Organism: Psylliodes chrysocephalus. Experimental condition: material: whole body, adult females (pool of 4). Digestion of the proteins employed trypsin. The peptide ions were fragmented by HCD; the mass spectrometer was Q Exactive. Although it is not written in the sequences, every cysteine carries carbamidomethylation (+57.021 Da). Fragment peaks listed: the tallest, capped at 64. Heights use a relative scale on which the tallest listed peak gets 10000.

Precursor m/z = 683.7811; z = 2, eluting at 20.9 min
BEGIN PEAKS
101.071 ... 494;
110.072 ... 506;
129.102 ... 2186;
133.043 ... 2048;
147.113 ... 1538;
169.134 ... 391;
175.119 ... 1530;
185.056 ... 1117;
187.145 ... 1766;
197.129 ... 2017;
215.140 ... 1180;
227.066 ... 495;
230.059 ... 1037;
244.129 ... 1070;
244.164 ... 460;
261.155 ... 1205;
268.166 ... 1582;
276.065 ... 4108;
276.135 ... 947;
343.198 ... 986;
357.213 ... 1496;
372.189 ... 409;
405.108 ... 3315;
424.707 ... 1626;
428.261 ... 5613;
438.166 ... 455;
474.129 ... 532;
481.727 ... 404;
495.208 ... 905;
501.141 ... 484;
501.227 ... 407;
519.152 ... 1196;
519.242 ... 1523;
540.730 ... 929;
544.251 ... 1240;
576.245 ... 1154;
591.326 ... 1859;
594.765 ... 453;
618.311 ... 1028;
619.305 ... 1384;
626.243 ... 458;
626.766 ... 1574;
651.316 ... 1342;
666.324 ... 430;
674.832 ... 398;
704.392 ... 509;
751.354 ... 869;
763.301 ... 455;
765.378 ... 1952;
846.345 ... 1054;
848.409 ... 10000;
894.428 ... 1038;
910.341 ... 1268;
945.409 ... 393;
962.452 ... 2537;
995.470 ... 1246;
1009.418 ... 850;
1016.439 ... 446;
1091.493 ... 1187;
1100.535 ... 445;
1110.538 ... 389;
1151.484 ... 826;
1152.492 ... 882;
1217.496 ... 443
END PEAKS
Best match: CDENPCYPGVR
How sure: 0.99
Formula: C55H83N17O20S2
Monoisotopic mass: 1365.5442 Da
Precursor mass error: +2.5 ppm
Share of listed intensity explained: 44%
Bond coverage: 7 of 10
Protein's organism: Psylliodes chrysocephalus
Neutral mass: 1365.548 Da
Peak labels: 133.043 [a1]; 175.119 [y1]; 276.065 [b2]; 405.108 [b3]; 424.707 [y7^2]; 428.261 [y4]; 481.727 [y8^2]; 501.141 [b4-H2O]; 519.152 [b4]; 591.326 [y5]; 751.354 [y6]; 848.409 [y7]; 962.452 [y8]; 1091.493 [y9]